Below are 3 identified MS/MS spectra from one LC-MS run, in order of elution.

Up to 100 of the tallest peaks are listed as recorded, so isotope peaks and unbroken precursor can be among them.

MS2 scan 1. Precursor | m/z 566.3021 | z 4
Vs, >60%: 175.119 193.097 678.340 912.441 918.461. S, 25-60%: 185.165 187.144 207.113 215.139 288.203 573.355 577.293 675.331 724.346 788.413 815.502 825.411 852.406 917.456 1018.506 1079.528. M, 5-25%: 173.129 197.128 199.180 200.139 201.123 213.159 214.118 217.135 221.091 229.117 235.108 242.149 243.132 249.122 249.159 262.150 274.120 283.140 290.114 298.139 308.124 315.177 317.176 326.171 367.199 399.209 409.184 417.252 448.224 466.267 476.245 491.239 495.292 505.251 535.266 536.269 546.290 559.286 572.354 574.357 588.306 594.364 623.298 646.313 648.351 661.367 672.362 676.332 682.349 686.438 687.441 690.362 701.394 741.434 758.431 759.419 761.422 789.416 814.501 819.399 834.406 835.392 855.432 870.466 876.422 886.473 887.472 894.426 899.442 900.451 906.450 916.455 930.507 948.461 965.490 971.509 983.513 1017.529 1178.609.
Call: KPPTAVFETLVNIQTSHHSR
Confidence in the match: confident
Mods: none | Order taken from the database: K1-A5, S16-H17
What each peak is:
y1: 175.119
y9: 1079.528
y7: 852.406
y6: 724.346
b6: 594.364
y10: 1178.609
y8: 965.490
y5: 623.298
y7-NH3: 835.392
y7-H2O: 834.406
b14-NH3++: 761.422
b8: 870.466
y3: 399.209
y8-NH3: 948.461
b5: 495.292
b9: 971.509
b7: 741.434
y2: 262.150
Apparently also in the isolation window: GYSFTTTAER, 2+, precursor 566.77. Ions: b2 221.091, b3 308.124, y4 476.245, y5 577.293, y6 678.340, y7 825.411, y8 912.441

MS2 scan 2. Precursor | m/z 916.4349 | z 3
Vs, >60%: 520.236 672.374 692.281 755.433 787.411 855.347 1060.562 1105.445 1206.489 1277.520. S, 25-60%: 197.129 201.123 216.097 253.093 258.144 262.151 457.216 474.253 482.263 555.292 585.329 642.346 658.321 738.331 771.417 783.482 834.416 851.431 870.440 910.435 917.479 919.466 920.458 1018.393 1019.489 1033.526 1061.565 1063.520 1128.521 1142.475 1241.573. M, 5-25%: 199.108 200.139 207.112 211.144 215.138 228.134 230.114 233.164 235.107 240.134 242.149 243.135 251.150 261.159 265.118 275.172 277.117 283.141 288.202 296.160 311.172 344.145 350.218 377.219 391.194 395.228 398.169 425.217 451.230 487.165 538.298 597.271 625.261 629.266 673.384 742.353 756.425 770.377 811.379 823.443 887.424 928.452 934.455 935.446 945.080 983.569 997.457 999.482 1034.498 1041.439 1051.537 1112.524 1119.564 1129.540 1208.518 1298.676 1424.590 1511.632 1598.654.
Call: GLKDVEIPPTVSSFATSYYGDEESR
Confidence in the match: confident
Mods: none | Protein: Adducin related protein (G4V7X9) | Order taken from the database: G1-E6, P8-V11, G20-D21, S24-R25
What each peak is:
y10: 1206.489
y11: 1277.520
y9: 1105.445
y7: 855.347
y4: 520.236
y6: 692.281
b7: 755.433
y8: 1018.393
b15++: 771.417
prec-H2O+++: 910.435
b6: 642.346
int(PPTVS): 482.263
y2: 262.151
y12: 1424.590
int(PPT): 296.160
int(DVE): 344.145
b4-NH3++: 199.108
y14: 1598.654
y3: 391.194
int(PPTV): 395.228
y13: 1511.632

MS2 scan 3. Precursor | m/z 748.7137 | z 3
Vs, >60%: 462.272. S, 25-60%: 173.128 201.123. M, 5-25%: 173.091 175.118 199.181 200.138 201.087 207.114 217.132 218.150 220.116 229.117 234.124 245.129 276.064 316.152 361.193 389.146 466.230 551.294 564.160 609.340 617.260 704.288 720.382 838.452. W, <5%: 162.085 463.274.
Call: TVDIC[Carbamidomethyl]DLVLDYVTQFPFAK
Confidence in the match: fairly confident
Mods: carbamidomethylation on C5 | Protein: Uncharacterized protein (A0A5K4FAK2) | Order taken from the database: T1-V2, I4-D6, L7-V12, T13-Q14, P16-F17, A18-K19
What each peak is:
y4: 462.272
b2: 201.123
a2: 173.128
y5: 609.340
y7: 838.452
b6: 704.288
y6-NH3: 720.382
int(DI): 229.117
int(C[Carbamidomethyl]D): 276.064
b3: 316.152
int(FP-CO): 217.132
y2-H2O: 200.138
int(FP): 245.129
y2: 218.150
y4 isotope: 463.274

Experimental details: The material is from Schistosoma mansoni. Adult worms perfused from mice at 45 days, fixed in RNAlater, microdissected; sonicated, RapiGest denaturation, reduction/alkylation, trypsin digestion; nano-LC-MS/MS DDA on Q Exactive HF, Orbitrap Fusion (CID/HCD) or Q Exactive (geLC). Sample details: material: male posterior third (back end); time: adult, 45 days after mouse infection; sex: male. Protein cleavage by trypsin.